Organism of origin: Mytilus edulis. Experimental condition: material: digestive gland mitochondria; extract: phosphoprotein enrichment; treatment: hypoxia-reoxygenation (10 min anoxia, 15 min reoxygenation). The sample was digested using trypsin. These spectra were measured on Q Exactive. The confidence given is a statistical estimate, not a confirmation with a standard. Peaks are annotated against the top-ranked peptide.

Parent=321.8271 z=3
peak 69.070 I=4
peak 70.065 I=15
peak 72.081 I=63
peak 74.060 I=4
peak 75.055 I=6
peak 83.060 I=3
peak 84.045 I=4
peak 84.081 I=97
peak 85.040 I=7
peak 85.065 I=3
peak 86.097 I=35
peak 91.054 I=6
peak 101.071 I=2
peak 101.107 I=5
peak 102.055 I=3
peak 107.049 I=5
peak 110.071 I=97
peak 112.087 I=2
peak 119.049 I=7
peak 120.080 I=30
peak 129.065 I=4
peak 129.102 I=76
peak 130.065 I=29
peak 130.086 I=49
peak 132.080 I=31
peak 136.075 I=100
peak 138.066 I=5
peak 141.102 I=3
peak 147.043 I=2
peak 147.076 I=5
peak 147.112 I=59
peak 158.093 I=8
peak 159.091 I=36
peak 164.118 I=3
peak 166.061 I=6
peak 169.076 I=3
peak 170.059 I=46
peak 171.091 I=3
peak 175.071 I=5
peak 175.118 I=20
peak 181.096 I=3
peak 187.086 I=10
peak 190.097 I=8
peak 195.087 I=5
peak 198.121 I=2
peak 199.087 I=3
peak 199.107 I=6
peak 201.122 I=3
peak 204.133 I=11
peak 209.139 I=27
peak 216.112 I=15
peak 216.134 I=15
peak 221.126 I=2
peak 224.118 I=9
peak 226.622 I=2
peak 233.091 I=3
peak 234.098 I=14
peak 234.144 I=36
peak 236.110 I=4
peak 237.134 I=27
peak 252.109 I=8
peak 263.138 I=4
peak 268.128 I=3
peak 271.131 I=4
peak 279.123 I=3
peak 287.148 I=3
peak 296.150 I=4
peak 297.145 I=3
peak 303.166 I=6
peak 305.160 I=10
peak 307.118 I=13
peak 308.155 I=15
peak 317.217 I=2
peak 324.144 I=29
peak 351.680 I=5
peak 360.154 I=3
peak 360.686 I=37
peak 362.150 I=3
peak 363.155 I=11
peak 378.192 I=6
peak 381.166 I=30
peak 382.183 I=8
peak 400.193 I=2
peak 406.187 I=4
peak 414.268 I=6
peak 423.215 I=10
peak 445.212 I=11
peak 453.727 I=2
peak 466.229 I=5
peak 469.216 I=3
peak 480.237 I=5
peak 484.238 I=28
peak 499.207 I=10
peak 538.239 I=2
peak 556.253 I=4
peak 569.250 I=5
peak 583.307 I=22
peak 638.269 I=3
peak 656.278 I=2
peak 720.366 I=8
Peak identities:
m/z 147.112: y1 +K
m/z 74.060: y1^2
m/z 234.144: y2 +S
m/z 484.238: y4 +YS
m/z 583.307: y5 +V
m/z 720.366: y6 +H
m/z 360.686: y6^2
m/z 453.727: y7^2 +W
m/z 381.166: b3 +GWH
m/z 480.237: b4 +V
m/z 129.102: y1-18
m/z 130.086: y1-17
m/z 216.134: y2-18
m/z 303.166: y3-18
m/z 466.229: y4-18
m/z 351.680: y6-18^2
m/z 445.212: y7-17^2
m/z 363.155: b3-18
m/z 216.112: a2
m/z 147.076: int(SS-28)
m/z 175.071: int(SS)
m/z 209.139: int(HV-28)
m/z 237.134: int(HV)
m/z 263.138: int(VY)
m/z 296.150: int(WH-28)
m/z 324.144: int(WH)
m/z 400.193: int(HVY)
m/z 423.215: int(WHV)
m/z 72.081: immonium V
m/z 84.081: immonium K-17
m/z 101.107: immonium K
m/z 110.071: immonium H
m/z 136.075: immonium Y
m/z 159.091: immonium W
Call: GWHVYSSK [high]
PTMs: none; Monoisotopic mass: 962.4610 Da; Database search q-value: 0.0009; Taxon: Mytilus edulis; Observed mass: 962.459 Da